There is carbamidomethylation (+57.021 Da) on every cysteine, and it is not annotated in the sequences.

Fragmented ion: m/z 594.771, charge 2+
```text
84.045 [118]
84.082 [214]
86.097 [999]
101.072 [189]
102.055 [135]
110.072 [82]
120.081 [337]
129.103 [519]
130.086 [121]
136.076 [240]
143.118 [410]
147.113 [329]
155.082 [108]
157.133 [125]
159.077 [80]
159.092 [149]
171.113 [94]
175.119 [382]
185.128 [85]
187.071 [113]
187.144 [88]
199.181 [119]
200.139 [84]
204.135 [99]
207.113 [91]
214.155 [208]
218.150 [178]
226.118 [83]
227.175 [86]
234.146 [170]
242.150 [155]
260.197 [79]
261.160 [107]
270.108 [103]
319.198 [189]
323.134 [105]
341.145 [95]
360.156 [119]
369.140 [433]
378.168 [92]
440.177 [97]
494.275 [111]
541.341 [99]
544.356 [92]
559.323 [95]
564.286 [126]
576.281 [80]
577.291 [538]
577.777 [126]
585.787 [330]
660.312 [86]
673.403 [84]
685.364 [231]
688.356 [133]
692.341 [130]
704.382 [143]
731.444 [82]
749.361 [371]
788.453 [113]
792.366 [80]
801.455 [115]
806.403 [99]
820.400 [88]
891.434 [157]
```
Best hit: [Gln->pyro-Glu]-QAADAGGAELM[Oxidation]R
Assignment confidence: 0.90
Other possibilities: none in contention
PTMs: cyclisation to pyroglutamate on the N-terminus and oxidation on M11
Elemental formula: C47H77N15O19S
Theoretical neutral mass: 1187.5241 Da
Share of listed intensity explained: 32%
Bond coverage: 5 of 11
Observed mass: 1187.527 Da
Stretches of unproven order: Q1-D4, G7-A8, E9-M11
Assignments: 84.045 (a1) | 86.097 (L/I immonium) | 101.072 (Q immonium) | 102.055 (E immonium) | 155.082 (a2) | 175.119 (y1) | 226.118 (a3) | 341.145 (a4) | 369.140 (b4) | 440.177 (b5) | 564.286 (y4) | 685.364 (y7-CH4SO) | 692.341 (y6) | 749.361 (y7) | 820.400 (y8)

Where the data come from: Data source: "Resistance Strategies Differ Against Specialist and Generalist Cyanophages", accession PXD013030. Conditions of this sample: organism: Synechococcus; treatment: cyanophage infection. Proteins were cut into peptides with trypsin. Acquisition details: instrument Q Exactive, fragmentation HCD.